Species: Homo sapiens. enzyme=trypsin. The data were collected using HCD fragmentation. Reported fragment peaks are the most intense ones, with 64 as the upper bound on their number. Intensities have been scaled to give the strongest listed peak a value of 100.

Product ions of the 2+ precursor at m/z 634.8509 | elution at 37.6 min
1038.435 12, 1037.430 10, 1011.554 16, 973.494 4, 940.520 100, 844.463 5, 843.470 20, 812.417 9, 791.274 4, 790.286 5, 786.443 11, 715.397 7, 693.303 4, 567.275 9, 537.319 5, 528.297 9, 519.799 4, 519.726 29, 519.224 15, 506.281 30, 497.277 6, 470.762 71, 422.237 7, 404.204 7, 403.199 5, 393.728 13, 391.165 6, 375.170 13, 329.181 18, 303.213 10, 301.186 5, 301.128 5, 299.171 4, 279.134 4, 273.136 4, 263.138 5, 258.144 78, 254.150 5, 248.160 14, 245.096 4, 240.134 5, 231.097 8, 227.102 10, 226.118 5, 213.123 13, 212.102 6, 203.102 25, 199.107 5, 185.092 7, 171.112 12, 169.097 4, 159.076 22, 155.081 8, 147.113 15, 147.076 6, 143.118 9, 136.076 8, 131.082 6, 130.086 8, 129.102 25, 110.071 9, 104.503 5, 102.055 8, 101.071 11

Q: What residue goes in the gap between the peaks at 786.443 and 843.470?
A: The gap is 57.027, which matches glycine (G), residue mass 57.021.

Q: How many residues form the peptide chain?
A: Number of residues: 13.

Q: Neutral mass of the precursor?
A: M = (m/z − 1.00728) × 2 = 1267.687 Da.

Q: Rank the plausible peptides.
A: SAVAPGPSALDRK, 0.99

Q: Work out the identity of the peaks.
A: 147.113: y1, 303.213: y2, 786.443: y7, 393.728: y7(2+), 843.470: y8, 422.237: y8(2+), 940.520: y9, 470.762: y9(2+), 1011.554: y10, 506.281: y10(2+), 159.076: b2, 258.144: b3, 329.181: b4, 129.102: y1-H2O, 130.086: y1-NH3, 497.277: y10-H2O(2+), 240.134: b3-H2O, 131.082: a2, 301.186: a4, 143.118: int(AV-CO), 155.081: int(PG), 169.097: int(AP), 171.112: int(AV), 185.092: int(PS), 226.118: int(APG)

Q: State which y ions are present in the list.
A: y1, y2, y7, y8, y9 and y10.

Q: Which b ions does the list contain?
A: b2, b3 and b4.

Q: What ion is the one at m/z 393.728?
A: m/z 393.728 is labelled y7(2+), which refers to the last 7 residues (PSALDRK), charge 2+.

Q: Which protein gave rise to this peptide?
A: FAST kinase domain-containing protein 4 (TBRG4, Q969Z0), residues 476 to 488.